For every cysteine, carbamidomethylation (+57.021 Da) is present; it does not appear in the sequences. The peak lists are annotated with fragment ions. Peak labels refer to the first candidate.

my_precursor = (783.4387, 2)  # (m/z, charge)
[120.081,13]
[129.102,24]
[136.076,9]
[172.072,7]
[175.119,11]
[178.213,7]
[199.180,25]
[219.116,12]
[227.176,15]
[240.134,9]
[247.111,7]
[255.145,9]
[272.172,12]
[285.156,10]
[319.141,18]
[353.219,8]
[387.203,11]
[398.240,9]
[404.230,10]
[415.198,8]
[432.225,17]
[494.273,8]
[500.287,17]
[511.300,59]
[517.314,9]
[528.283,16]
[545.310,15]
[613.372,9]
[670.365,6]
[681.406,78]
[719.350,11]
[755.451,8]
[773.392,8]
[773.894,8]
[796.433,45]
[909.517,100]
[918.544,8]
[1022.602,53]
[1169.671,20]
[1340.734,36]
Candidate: none found
Neutral mass: 1564.863 Da

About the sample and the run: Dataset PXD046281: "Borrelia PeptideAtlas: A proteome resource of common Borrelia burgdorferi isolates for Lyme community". Sample origin: Borreliella burgdorferi.